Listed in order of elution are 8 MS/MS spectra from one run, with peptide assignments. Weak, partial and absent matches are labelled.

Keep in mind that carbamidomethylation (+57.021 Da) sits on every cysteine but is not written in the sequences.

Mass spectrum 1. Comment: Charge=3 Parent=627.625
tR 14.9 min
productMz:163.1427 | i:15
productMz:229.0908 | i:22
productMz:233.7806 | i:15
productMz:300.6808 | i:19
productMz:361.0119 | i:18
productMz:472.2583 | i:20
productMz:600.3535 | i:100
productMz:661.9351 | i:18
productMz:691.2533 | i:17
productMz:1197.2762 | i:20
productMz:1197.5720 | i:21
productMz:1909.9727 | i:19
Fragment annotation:
- y5, 600.3535
- y5++, 300.6808
- b2, 229.0908
Match: NNNLNDTHNEDPPMKK
Posterior probability: 0.60

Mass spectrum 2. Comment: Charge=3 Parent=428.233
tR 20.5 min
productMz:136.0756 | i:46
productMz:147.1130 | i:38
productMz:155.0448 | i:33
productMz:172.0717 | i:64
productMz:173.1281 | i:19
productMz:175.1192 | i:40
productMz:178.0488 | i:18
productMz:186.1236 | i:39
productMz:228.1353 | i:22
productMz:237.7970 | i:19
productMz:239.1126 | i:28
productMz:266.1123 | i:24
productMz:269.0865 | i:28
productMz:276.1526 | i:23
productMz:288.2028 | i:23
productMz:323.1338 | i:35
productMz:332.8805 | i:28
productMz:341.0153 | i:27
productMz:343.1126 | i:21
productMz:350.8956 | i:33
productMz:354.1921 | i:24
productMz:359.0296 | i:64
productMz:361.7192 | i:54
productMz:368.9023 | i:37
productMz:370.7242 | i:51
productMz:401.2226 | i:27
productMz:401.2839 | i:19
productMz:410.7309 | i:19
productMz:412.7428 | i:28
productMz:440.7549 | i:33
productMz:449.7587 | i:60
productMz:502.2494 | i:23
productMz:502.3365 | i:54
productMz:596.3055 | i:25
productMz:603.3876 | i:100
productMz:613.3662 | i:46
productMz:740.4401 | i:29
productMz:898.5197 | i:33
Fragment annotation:
- y1, 175.1192
- y2, 288.2028
- y3, 401.2839
- y4, 502.3365
- y5, 603.3876
- y6, 740.4401
- y6++, 370.7242
- y8, 898.5197
- y8++, 449.7587
- b2, 172.0717
- y6-H2O++, 361.7192
- y8-H2O++, 440.7549
- b2-NH3, 155.0448
- b3-NH3, 269.0865
- int(TH), 239.1126
Match: GNNVGTHTTLLR
Posterior probability: 0.99

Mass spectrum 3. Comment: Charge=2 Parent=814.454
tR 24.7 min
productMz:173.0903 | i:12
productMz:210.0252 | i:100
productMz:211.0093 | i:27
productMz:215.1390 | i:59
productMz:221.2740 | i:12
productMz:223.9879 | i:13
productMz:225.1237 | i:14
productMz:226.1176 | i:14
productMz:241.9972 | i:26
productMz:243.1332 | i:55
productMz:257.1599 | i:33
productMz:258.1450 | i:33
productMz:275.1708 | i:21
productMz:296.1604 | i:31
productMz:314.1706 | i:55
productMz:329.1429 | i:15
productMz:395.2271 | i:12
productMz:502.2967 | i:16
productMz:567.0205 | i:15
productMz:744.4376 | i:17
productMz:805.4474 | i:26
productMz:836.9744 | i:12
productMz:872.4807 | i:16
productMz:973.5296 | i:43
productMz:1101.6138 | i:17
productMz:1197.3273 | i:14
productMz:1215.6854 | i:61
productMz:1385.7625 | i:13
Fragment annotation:
- y2, 275.1708
- y4, 502.2967
- y7, 872.4807
- y8, 973.5296
- y9, 1101.6138
- y12, 1385.7625
- b2, 243.1332
- b3, 314.1706
- y2-H2O, 257.1599
- y2-NH3, 258.1450
- b2-H2O, 225.1237
- b3-H2O, 296.1604
- b4-H2O, 395.2271
- a2, 215.1390
- parent-H2O++, 805.4474
Match: ELAVNKTQLENIQK
Posterior probability: 0.99

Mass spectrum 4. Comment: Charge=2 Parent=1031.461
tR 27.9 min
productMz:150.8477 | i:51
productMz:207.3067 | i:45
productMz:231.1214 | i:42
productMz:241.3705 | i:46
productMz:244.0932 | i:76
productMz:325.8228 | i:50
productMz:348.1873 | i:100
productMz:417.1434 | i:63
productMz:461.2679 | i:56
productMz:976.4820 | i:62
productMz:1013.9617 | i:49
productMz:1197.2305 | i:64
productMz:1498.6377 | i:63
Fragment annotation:
- y3, 348.1873
- y4, 461.2679
- y9, 976.4820
- b3, 417.1434
Match: (ac)-MENLNNDNVNANTDISNK
Posterior probability: 0.60

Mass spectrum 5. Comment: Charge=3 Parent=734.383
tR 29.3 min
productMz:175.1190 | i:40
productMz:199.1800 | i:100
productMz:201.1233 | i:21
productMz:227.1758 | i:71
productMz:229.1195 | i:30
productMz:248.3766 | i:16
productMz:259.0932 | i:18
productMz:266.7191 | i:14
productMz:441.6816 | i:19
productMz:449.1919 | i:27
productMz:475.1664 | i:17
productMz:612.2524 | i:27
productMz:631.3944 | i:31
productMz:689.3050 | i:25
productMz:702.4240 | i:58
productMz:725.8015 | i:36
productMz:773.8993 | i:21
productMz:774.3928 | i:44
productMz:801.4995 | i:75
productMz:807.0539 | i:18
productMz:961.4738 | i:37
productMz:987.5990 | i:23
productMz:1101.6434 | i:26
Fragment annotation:
- y1, 175.1190
- y5, 631.3944
- y6, 702.4240
- y7, 801.4995
- y9, 987.5990
- y10, 1101.6434
- y14++, 773.8993
- b2, 227.1758
- a2, 199.1800
- int(VE-CO), 201.1233
- int(VE), 229.1195
- int(EE), 259.0932
Match: LIVEEATNDDNSVVALNTKR
Posterior probability: 0.90

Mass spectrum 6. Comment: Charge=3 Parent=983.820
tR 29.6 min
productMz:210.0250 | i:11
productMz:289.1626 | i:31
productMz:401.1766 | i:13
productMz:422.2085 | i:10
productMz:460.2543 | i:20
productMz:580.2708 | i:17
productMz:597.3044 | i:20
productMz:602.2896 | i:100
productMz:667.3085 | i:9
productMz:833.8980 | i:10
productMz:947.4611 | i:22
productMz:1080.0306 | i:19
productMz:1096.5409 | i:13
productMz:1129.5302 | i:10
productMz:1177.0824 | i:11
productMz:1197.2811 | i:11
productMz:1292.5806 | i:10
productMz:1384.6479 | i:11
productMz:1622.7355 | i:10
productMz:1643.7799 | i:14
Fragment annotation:
- y2, 289.1626
- y5, 602.2896
- y10, 1129.5302
- y17++, 947.4611
- y20++, 1080.0306
- y22++, 1177.0824
- b4, 401.1766
- b6, 597.3044
- b6-NH3, 580.2708
- int(PPPPA), 460.2543
Match: GTQNPVPPPPAPPLTNNQGENNIPTDNR
Posterior probability: 0.90

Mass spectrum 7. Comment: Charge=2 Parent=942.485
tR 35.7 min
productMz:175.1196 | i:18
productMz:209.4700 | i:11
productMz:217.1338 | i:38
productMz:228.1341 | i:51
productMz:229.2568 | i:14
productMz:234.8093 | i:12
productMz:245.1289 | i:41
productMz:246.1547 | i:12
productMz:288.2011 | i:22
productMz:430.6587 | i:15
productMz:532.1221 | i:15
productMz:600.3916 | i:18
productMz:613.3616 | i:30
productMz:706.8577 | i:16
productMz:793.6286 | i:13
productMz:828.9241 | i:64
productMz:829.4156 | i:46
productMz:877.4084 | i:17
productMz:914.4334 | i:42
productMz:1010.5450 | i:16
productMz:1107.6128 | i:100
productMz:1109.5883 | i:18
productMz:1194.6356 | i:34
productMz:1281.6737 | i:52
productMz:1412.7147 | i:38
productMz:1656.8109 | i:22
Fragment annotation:
- y1, 175.1196
- y2, 246.1547
- y5, 600.3916
- y8, 1010.5450
- y9, 1107.6128
- y10, 1194.6356
- y11, 1281.6737
- y12, 1412.7147
- y12++, 706.8577
- y14, 1656.8109
- y14++, 828.9241
- b2, 228.1341
- int(PF-CO), 217.1338
- int(PF), 245.1289
Match: INPFMSSPCHIQIIAR
Posterior probability: 0.99

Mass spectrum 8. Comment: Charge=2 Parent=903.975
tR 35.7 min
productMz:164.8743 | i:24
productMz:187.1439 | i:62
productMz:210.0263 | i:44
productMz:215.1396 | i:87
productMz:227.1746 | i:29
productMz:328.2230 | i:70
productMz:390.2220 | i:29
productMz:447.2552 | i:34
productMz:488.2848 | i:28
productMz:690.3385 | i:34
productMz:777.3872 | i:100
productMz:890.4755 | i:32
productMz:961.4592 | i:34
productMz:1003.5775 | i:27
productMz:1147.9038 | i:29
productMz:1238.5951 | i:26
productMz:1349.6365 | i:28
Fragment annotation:
- y4, 488.2848
- y11, 1238.5951
- b2, 215.1396
- b3, 328.2230
- y12-NH3, 1349.6365
- a2, 187.1439
- int(IL), 227.1746
Match: TILIQNYGGIDMVNQK
Posterior probability: 0.90

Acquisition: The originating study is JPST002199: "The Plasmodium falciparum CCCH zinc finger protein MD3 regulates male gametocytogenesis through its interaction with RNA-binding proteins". Recorded for this sample: organism: Plasmodium falciparum. Proteolysis: trypsin. The peptide ions were fragmented by HCD.